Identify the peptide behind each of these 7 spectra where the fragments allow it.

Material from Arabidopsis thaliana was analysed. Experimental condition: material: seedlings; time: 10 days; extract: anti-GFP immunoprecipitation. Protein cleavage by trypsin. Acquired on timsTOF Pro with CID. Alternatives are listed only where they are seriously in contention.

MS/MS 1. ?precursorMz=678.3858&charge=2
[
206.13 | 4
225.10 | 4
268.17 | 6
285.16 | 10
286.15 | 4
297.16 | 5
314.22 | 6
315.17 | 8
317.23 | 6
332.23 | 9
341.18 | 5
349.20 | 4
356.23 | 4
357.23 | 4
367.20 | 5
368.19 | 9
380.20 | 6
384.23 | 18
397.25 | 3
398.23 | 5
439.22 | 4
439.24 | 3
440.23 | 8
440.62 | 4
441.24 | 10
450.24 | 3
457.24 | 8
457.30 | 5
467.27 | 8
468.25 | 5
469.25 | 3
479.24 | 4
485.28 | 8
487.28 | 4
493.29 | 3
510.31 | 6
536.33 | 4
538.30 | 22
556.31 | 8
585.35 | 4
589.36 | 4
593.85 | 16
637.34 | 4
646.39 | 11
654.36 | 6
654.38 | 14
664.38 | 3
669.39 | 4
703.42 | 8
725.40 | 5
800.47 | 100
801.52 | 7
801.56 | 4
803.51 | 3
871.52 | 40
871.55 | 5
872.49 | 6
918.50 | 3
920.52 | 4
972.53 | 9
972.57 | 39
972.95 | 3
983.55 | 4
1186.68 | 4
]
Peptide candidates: {"AVNVTAPGGGSLK(+57.02)K": "70%", "AVNVTAPGGGSLKK(+57.02)": "5%", "none of these": "25%"}
The doubt is over which residue is modified.
Peak annotations for the leading candidate:
[
206.13 | 4 none
225.10 | 4 none
268.17 | 6 none
285.16 | 10 none
286.15 | 4 none
297.16 | 5 int NVT-H2O
314.22 | 6 y2-H2O+
315.17 | 8 int NVT
317.23 | 6 none
332.23 | 9 y2+
341.18 | 5 none
349.20 | 4 none
356.23 | 4 a4+
357.23 | 4 none
367.20 | 5 b4-NH3+
368.19 | 9 none
380.20 | 6 none
384.23 | 18 b4+
397.25 | 3 none
398.23 | 5 none
439.22 | 4 none
439.24 | 3 none
440.23 | 8 none
440.62 | 4 none
441.24 | 10 none
450.24 | 3 none
457.24 | 8 none
457.30 | 5 none
467.27 | 8 none
468.25 | 5 b5-NH3+
469.25 | 3 int PGGGSL
479.24 | 4 none
485.28 | 8 b5+
487.28 | 4 none
493.29 | 3 none
510.31 | 6 none
536.33 | 4 none
538.30 | 22 b6-H2O+
556.31 | 8 b6+
585.35 | 4 none
589.36 | 4 none
593.85 | 16 none
637.34 | 4 none
646.39 | 11 y6+
654.36 | 6 none
654.38 | 14 none
664.38 | 3 none
669.39 | 4 precursor-H2O++
703.42 | 8 y7+
725.40 | 5 none
800.47 | 100 y8+
801.52 | 7 none
801.56 | 4 none
803.51 | 3 none
871.52 | 40 none
871.55 | 5 none
872.49 | 6 none
918.50 | 3 none
920.52 | 4 none
972.53 | 9 none
972.57 | 39 none
972.95 | 3 none
983.55 | 4 none
1186.68 | 4 none
]

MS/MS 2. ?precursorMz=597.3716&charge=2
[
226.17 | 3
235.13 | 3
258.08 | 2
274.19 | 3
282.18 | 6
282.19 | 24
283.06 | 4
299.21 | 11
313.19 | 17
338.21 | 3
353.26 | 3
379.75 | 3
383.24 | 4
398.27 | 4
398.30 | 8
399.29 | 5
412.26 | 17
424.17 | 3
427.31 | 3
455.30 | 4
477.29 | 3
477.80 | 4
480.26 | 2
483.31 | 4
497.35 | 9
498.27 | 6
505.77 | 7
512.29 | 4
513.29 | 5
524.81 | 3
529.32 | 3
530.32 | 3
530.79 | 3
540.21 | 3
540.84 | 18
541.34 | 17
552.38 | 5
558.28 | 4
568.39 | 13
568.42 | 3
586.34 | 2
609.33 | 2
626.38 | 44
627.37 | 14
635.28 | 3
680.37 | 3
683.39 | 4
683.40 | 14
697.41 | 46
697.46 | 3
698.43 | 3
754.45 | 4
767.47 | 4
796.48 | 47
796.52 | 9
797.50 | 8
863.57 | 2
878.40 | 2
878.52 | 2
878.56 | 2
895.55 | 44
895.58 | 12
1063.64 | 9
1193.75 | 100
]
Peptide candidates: {"IK(+57.02)VVAPPERK": "40%", "none of these": "60%"}
Peak annotations:
[
226.17 | 3 none
235.13 | 3 none
258.08 | 2 none
274.19 | 3 none
282.18 | 6 b2-NH3+
282.19 | 24 none
283.06 | 4 none
299.21 | 11 b2+
313.19 | 17 none
338.21 | 3 none
353.26 | 3 none
379.75 | 3 none
383.24 | 4 none
398.27 | 4 b3+
398.30 | 8 none
399.29 | 5 none
412.26 | 17 none
424.17 | 3 none
427.31 | 3 none
455.30 | 4 none
477.29 | 3 none
477.80 | 4 none
480.26 | 2 int PPER
483.31 | 4 none
497.35 | 9 b4+
498.27 | 6 none
505.77 | 7 none
512.29 | 4 y4-NH3+
513.29 | 5 none
524.81 | 3 none
529.32 | 3 y4+
530.32 | 3 none
530.79 | 3 none
540.21 | 3 none
540.84 | 18 y9++
541.34 | 17 none
552.38 | 5 none
558.28 | 4 none
568.39 | 13 b5+
568.42 | 3 none
586.34 | 2 none
609.33 | 2 none
626.38 | 44 y5+
627.37 | 14 none
635.28 | 3 none
680.37 | 3 y6-NH3+
683.39 | 4 none
683.40 | 14 none
697.41 | 46 y6+
697.46 | 3 none
698.43 | 3 none
754.45 | 4 none
767.47 | 4 none
796.48 | 47 y7+
796.52 | 9 none
797.50 | 8 none
863.57 | 2 none
878.40 | 2 none
878.52 | 2 y8-NH3+
878.56 | 2 none
895.55 | 44 y8+
895.58 | 12 none
1063.64 | 9 y9-NH3+
1193.75 | 100 precursor+
]

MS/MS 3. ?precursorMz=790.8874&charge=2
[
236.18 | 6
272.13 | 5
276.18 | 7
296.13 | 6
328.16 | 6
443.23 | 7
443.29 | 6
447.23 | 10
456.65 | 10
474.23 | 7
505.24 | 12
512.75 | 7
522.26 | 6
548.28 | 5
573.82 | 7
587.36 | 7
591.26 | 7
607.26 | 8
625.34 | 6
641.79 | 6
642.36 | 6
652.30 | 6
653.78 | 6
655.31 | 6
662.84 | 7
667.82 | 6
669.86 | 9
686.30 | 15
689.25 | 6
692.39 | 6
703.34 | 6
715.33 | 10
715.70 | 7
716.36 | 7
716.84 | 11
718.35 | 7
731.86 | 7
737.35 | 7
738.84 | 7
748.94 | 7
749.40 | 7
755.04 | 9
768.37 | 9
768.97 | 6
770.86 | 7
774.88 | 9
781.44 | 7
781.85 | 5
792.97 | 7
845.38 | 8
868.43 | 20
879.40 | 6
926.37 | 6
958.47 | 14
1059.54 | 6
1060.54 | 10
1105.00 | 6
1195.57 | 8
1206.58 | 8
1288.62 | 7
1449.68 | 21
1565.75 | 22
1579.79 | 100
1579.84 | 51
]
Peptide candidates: {"IEKAGGEC(+57.02)LTFDQL": "85%", "none of these": "15%"}
Modifications: carbamidomethylation on C8; Bond coverage: 4 of 13; Cleavage: one end was not made by the enzyme; Stretches of unproven order: I1-C8, D12-L14
Peak annotations:
[
236.18 | 6 none
272.13 | 5 none
276.18 | 7 none
296.13 | 6 none
328.16 | 6 none
443.23 | 7 none
443.29 | 6 none
447.23 | 10 none
456.65 | 10 none
474.23 | 7 none
505.24 | 12 none
512.75 | 7 none
522.26 | 6 y4+
548.28 | 5 none
573.82 | 7 none
587.36 | 7 none
591.26 | 7 none
607.26 | 8 none
625.34 | 6 none
641.79 | 6 none
642.36 | 6 none
652.30 | 6 b12-H2O++
653.78 | 6 none
655.31 | 6 none
662.84 | 7 none
667.82 | 6 none
669.86 | 9 none
686.30 | 15 none
689.25 | 6 none
692.39 | 6 none
703.34 | 6 none
715.33 | 10 none
715.70 | 7 none
716.36 | 7 none
716.84 | 11 none
718.35 | 7 none
731.86 | 7 none
737.35 | 7 none
738.84 | 7 none
748.94 | 7 none
749.40 | 7 none
755.04 | 9 none
768.37 | 9 none
768.97 | 6 none
770.86 | 7 none
774.88 | 9 none
781.44 | 7 none
781.85 | 5 none
792.97 | 7 none
845.38 | 8 b8+
868.43 | 20 none
879.40 | 6 y7-NH3+
926.37 | 6 none
958.47 | 14 b9+
1059.54 | 6 none
1060.54 | 10 none
1105.00 | 6 none
1195.57 | 8 none
1206.58 | 8 b11+
1288.62 | 7 none
1449.68 | 21 none
1565.75 | 22 none
1579.79 | 100 none
1579.84 | 51 none
]

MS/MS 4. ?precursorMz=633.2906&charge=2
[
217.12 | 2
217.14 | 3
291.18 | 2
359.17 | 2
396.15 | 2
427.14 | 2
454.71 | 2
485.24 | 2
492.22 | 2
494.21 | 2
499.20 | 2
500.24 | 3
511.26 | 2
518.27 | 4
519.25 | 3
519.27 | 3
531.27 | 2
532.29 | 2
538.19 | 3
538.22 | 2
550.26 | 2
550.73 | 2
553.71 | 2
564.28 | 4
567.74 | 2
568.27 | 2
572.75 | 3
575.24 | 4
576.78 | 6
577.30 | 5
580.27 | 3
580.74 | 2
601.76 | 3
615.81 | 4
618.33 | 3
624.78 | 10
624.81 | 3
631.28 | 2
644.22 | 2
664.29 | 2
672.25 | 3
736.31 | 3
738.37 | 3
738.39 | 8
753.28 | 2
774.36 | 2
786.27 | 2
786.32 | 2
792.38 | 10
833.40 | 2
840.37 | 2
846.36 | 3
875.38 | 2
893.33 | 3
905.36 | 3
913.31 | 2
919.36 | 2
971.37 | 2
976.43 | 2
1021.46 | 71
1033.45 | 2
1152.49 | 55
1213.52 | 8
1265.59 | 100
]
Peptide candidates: {"IMNDKDEE(+57.02)SK": "25%", "IMNDKDEESK(+57.02)": "15%", "none of these": "60%"}
The doubt is over which residue is modified.
Peak annotations for the leading candidate:
[
217.12 | 2 none
217.14 | 3 a2+
291.18 | 2 none
359.17 | 2 b3+
396.15 | 2 none
427.14 | 2 none
454.71 | 2 none
485.24 | 2 none
492.22 | 2 none
494.21 | 2 none
499.20 | 2 none
500.24 | 3 none
511.26 | 2 none
518.27 | 4 none
519.25 | 3 none
519.27 | 3 none
531.27 | 2 none
532.29 | 2 none
538.19 | 3 none
538.22 | 2 none
550.26 | 2 none
550.73 | 2 none
553.71 | 2 none
564.28 | 4 none
567.74 | 2 y9-H2O++
568.27 | 2 none
572.75 | 3 none
575.24 | 4 none
576.78 | 6 none
577.30 | 5 none
580.27 | 3 none
580.74 | 2 none
601.76 | 3 none
615.81 | 4 none
618.33 | 3 none
624.78 | 10 precursor-NH3++
624.81 | 3 none
631.28 | 2 none
644.22 | 2 none
664.29 | 2 y5+
672.25 | 3 none
736.31 | 3 none
738.37 | 3 none
738.39 | 8 none
753.28 | 2 none
774.36 | 2 y6-H2O+
786.27 | 2 none
786.32 | 2 none
792.38 | 10 y6+
833.40 | 2 none
840.37 | 2 none
846.36 | 3 b7+
875.38 | 2 none
893.33 | 3 none
905.36 | 3 none
913.31 | 2 none
919.36 | 2 none
971.37 | 2 none
976.43 | 2 none
1021.46 | 71 y8+
1033.45 | 2 none
1152.49 | 55 y9+
1213.52 | 8 none
1265.59 | 100 none
]

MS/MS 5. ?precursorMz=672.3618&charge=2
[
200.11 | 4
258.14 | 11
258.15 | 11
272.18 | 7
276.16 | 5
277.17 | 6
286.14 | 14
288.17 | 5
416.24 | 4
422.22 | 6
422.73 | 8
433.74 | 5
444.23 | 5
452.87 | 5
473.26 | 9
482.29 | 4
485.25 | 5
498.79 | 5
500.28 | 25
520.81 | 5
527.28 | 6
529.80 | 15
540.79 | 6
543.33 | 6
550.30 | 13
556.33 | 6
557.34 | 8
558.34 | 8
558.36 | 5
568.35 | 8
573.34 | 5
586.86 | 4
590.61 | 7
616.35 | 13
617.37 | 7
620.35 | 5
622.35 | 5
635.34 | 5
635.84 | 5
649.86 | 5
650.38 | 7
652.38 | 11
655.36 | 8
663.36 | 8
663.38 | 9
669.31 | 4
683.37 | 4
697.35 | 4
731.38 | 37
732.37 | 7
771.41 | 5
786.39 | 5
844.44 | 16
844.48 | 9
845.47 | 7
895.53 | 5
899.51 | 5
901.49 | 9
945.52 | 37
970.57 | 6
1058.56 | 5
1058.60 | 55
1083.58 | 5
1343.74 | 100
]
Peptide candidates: {"(+57.02)-DLLTLDEKSPR": "50%", "D(+57.02)LLTLDEKSPR": "20%", "none of these": "30%"}
The doubt is over which residue is modified.
Peak annotations for the leading candidate:
[
200.11 | 4 none
258.14 | 11 a2+
258.15 | 11 none
272.18 | 7 y2+
276.16 | 5 none
277.17 | 6 none
286.14 | 14 b2+
288.17 | 5 none
416.24 | 4 none
422.22 | 6 none
422.73 | 8 y7++
433.74 | 5 none
444.23 | 5 none
452.87 | 5 none
473.26 | 9 y8++
482.29 | 4 none
485.25 | 5 none
498.79 | 5 none
500.28 | 25 b4+
520.81 | 5 none
527.28 | 6 none
529.80 | 15 y9++
540.79 | 6 none
543.33 | 6 none
550.30 | 13 none
556.33 | 6 none
557.34 | 8 none
558.34 | 8 none
558.36 | 5 none
568.35 | 8 none
573.34 | 5 none
586.86 | 4 none
590.61 | 7 none
616.35 | 13 y5+
617.37 | 7 none
620.35 | 5 none
622.35 | 5 none
635.34 | 5 none
635.84 | 5 none
649.86 | 5 none
650.38 | 7 none
652.38 | 11 none
655.36 | 8 none
663.36 | 8 precursor-H2O++
663.38 | 9 none
669.31 | 4 none
683.37 | 4 none
697.35 | 4 none
731.38 | 37 y6+
732.37 | 7 none
771.41 | 5 none
786.39 | 5 none
844.44 | 16 y7+
844.48 | 9 none
845.47 | 7 none
895.53 | 5 none
899.51 | 5 none
901.49 | 9 none
945.52 | 37 y8+
970.57 | 6 none
1058.56 | 5 none
1058.60 | 55 y9+
1083.58 | 5 none
1343.74 | 100 precursor+
]

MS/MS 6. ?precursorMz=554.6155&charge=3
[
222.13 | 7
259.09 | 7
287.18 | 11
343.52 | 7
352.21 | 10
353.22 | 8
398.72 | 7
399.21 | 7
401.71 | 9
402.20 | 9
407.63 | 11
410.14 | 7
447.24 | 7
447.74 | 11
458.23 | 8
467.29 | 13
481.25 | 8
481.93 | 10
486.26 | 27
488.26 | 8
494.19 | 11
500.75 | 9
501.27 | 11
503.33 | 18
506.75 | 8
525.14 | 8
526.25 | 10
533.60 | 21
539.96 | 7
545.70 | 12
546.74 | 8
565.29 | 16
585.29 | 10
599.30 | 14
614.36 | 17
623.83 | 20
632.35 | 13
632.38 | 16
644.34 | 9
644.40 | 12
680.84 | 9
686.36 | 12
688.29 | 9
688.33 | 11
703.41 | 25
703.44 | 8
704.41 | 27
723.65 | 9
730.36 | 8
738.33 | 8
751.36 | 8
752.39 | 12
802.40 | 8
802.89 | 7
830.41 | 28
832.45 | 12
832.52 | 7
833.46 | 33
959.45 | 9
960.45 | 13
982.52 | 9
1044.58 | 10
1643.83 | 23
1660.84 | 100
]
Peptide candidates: {"(+57.02)-TKEVEGEEAEEKVK": "65%", "TK(+57.02)EVEGEEAEEKVK": "15%", "none of these": "20%"}
The doubt is over which residue is modified.
Peak annotations for the leading candidate:
[
222.13 | 7 none
259.09 | 7 none
287.18 | 11 b2+
343.52 | 7 none
352.21 | 10 y6++
353.22 | 8 none
398.72 | 7 none
399.21 | 7 none
401.71 | 9 none
402.20 | 9 none
407.63 | 11 none
410.14 | 7 none
447.24 | 7 none
447.74 | 11 none
458.23 | 8 none
467.29 | 13 none
481.25 | 8 y8++
481.93 | 10 none
486.26 | 27 none
488.26 | 8 none
494.19 | 11 none
500.75 | 9 y9-H2O++
501.27 | 11 none
503.33 | 18 y4+
506.75 | 8 none
525.14 | 8 none
526.25 | 10 none
533.60 | 21 none
539.96 | 7 none
545.70 | 12 none
546.74 | 8 none
565.29 | 16 none
585.29 | 10 none
599.30 | 14 none
614.36 | 17 y5-H2O+
623.83 | 20 y11++
632.35 | 13 none
632.38 | 16 y5+
644.34 | 9 b5+
644.40 | 12 none
680.84 | 9 none
686.36 | 12 y6-NH3+
688.29 | 9 none
688.33 | 11 y12++
703.41 | 25 y6+
703.44 | 8 none
704.41 | 27 none
723.65 | 9 none
730.36 | 8 none
738.33 | 8 none
751.36 | 8 none
752.39 | 12 y13++
802.40 | 8 a7+
802.89 | 7 none
830.41 | 28 b7+
832.45 | 12 y7+
832.52 | 7 none
833.46 | 33 none
959.45 | 9 b8+
960.45 | 13 none
982.52 | 9 none
1044.58 | 10 none
1643.83 | 23 none
1660.84 | 100 none
]

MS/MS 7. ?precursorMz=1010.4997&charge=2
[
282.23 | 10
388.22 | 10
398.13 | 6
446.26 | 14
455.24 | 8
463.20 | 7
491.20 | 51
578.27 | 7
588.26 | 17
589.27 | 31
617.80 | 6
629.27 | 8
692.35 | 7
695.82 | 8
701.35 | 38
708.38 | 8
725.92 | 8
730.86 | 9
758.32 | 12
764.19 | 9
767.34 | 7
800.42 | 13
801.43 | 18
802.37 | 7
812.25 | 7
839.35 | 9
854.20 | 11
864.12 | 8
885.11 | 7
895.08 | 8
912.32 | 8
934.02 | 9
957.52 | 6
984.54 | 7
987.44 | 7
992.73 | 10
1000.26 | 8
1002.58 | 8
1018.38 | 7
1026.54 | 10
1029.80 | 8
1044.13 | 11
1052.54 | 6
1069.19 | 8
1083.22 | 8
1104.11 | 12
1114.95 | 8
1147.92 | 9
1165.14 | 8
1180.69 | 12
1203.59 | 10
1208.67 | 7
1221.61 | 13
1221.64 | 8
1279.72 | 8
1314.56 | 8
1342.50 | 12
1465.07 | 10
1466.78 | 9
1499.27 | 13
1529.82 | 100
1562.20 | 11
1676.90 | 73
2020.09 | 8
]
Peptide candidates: {"C(+39.99)TVFPLVQNQQFEEVAK": "40%", "none of these": "60%"}
Peak annotations:
[
282.23 | 10 none
388.22 | 10 none
398.13 | 6 none
446.26 | 14 y4+
455.24 | 8 none
463.20 | 7 none
491.20 | 51 b4+
578.27 | 7 none
588.26 | 17 b5+
589.27 | 31 none
617.80 | 6 none
629.27 | 8 none
692.35 | 7 none
695.82 | 8 none
701.35 | 38 b6+
708.38 | 8 y12-NH3++
725.92 | 8 none
730.86 | 9 none
758.32 | 12 none
764.19 | 9 none
767.34 | 7 none
800.42 | 13 b7+
801.43 | 18 none
802.37 | 7 none
812.25 | 7 none
839.35 | 9 none
854.20 | 11 none
864.12 | 8 none
885.11 | 7 none
895.08 | 8 none
912.32 | 8 none
934.02 | 9 none
957.52 | 6 none
984.54 | 7 none
987.44 | 7 none
992.73 | 10 none
1000.26 | 8 none
1002.58 | 8 none
1018.38 | 7 none
1026.54 | 10 none
1029.80 | 8 none
1044.13 | 11 none
1052.54 | 6 none
1069.19 | 8 none
1083.22 | 8 none
1104.11 | 12 none
1114.95 | 8 none
1147.92 | 9 none
1165.14 | 8 none
1180.69 | 12 none
1203.59 | 10 y10-NH3+
1208.67 | 7 none
1221.61 | 13 none
1221.64 | 8 none
1279.72 | 8 none
1314.56 | 8 none
1342.50 | 12 none
1465.07 | 10 none
1466.78 | 9 none
1499.27 | 13 none
1529.82 | 100 y13+
1562.20 | 11 none
1676.90 | 73 y14+
2020.09 | 8 none
]